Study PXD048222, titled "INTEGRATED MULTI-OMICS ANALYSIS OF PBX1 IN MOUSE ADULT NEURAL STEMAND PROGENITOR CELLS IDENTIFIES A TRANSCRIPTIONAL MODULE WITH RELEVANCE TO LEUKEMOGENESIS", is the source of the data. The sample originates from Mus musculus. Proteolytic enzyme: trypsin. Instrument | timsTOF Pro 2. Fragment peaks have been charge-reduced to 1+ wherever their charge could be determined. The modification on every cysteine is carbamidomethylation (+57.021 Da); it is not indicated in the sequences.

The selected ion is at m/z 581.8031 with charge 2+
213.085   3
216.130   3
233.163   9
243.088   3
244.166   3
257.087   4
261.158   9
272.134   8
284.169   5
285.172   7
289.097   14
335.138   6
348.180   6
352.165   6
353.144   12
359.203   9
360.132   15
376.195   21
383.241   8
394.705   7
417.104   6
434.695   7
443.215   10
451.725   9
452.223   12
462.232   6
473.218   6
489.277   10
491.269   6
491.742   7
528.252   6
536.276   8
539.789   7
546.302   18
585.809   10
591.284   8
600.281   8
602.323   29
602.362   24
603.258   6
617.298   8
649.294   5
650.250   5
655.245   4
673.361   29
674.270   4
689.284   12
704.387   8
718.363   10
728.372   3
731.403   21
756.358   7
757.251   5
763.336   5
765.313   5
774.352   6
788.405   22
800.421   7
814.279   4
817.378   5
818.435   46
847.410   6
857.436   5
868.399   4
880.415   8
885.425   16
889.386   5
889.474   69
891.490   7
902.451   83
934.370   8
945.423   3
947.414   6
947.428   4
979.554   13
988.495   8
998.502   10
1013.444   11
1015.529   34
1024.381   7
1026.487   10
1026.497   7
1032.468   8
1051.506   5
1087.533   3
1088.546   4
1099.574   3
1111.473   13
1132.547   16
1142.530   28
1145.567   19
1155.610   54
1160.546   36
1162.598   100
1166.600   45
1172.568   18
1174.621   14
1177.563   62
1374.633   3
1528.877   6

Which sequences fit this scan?
FLNNQYVHK, 99%

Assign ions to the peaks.
- y2+, 284.169
- y3+, 383.241
- y4+, 546.302
- y6+, 788.405
- y6++, 394.705
- y7+, 902.451
- y7++, 451.725
- y8+, 1015.529
- b2+, 261.158
- b5+, 617.298
- y7-NH3+, 885.425
- y7-NH3++, 443.215
- b5-NH3+, 600.281
- b6-NH3+, 763.336
- b8-H2O+, 998.502
- a2+, 233.163
- parent+, 1162.598

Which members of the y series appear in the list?
y2, y3, y4, y6, y7 and y8.

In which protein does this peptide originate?
Centrosomal protein of 135 kDa (Cep135, Q6P5D4), residues 119 to 127.

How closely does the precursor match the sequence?
Since the calculated m/z is 581.8038, the error works out to -1.2 ppm.

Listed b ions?
b2 and b5.